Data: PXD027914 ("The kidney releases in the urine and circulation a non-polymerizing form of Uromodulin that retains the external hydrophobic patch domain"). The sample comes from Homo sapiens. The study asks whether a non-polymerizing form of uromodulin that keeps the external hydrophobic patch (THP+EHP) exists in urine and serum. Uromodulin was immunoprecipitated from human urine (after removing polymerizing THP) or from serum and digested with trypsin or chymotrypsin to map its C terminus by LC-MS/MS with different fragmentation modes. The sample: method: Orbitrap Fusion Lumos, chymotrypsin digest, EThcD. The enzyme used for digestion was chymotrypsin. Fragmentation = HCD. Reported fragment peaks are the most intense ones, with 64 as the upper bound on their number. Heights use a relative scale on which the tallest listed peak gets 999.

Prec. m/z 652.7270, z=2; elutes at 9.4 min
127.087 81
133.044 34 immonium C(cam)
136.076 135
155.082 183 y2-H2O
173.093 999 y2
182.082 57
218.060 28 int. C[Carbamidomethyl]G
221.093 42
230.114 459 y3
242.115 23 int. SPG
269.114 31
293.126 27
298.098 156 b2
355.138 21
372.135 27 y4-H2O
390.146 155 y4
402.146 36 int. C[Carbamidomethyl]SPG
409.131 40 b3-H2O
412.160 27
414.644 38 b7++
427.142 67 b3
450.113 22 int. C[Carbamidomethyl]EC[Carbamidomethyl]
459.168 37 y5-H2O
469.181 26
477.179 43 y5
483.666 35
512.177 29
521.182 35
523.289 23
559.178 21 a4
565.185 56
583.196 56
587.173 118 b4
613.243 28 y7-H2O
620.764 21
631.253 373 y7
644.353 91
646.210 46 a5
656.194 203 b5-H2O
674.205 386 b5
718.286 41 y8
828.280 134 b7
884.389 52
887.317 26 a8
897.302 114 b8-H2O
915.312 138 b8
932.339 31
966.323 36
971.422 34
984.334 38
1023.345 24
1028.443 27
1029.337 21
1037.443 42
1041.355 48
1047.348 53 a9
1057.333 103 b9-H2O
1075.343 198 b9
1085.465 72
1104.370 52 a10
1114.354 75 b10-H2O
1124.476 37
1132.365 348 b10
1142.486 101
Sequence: HC[Carbamidomethyl]EC[Carbamidomethyl]SPGSC[Carbamidomethyl]GPG
Certainty: high
Other contenders: n/a
Monoisotopic mass: 1303.4380 Da | Explained intensity: 78% | Organism: Homo sapiens | Stretches of unproven order: H1-C2, P6-G7, P11-G12